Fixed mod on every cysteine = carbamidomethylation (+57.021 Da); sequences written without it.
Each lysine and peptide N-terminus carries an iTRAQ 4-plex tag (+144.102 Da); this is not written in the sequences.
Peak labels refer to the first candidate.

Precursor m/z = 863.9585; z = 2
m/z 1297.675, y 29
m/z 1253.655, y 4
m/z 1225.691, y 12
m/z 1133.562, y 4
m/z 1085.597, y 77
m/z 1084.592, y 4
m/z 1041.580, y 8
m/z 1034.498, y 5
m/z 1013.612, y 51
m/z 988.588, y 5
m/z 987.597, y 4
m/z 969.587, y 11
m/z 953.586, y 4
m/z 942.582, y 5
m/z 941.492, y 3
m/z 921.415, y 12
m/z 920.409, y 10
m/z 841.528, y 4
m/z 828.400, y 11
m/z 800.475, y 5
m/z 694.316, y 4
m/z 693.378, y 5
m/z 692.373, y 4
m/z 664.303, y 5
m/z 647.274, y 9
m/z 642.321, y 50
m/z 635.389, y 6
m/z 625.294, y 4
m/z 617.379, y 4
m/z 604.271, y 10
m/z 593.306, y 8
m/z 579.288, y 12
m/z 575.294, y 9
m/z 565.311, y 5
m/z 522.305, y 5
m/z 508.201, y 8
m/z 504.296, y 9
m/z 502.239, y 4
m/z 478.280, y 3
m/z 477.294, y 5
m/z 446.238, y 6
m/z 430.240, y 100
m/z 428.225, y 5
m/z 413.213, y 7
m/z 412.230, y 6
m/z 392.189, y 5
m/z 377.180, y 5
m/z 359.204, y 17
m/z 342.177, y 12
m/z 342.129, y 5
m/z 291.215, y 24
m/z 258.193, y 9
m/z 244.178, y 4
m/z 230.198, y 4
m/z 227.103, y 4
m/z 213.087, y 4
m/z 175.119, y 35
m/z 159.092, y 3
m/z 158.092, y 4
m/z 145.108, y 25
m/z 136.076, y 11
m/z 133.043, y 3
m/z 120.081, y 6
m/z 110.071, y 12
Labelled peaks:
y1 +R	175.119
y3 +PS	359.204
y4 +A	430.240
y6 +PD	642.321
b1 +L	258.193
b3 +YT	522.305
b4 +L	635.389
b8	1085.597
b10 +PD	1297.675
y1-17	158.092
y3-17	342.177
y4-18	412.230
y4-17	413.213
y6-17	625.294
b3-18	504.296
b4-18	617.379
a1	230.198
int PD	213.087
imm Y	136.076
tag ion	145.108
Leading candidate: LYTLVLTDPDAPSR and a sodium ion in place of a proton (+21.982 Da), position not fixed by the fragments
Confidence in the match: 90%
Source protein: Phosphatidylethanolamine-binding protein 1 (Pebp1, P70296)
Organism: Mus musculus

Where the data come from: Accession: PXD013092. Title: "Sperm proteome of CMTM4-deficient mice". Source species: Mus musculus. Sample details: material: sperm; itraq mix: Cmtm4 knockout and wild type. Peptides were generated by digestion with trypsin. What were the spectra measured on? Q Exactive.